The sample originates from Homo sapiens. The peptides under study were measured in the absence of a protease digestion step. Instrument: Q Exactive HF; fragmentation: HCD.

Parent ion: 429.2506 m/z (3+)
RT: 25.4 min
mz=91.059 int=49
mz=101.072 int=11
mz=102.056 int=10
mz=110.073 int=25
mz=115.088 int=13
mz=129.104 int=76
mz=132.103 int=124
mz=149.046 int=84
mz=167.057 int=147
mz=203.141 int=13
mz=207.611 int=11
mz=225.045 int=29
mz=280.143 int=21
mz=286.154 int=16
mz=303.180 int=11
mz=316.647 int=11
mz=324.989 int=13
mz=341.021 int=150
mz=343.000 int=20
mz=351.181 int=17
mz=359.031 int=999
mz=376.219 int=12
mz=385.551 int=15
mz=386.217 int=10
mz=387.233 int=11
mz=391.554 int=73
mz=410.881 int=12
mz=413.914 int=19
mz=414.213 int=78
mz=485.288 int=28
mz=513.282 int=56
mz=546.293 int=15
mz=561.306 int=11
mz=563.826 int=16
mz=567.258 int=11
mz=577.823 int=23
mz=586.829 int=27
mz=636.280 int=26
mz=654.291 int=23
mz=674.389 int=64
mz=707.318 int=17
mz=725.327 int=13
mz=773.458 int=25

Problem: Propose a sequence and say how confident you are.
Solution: REQVVKREEL [0.99]

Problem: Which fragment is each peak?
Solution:
- 101.07: imm(Q)
- 102.06: imm(E)
- 132.10: y1
- 207.61: b3^2
- 286.15: b2
- 386.22: a3
- 387.23: y6^2
- 414.21: b3
- 485.29: a4
- 513.28: b4
- 546.29: y4
- 577.82: b9^2
- 674.39: y5
- 773.46: y6

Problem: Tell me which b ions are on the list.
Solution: b2, b3, b4 and b9.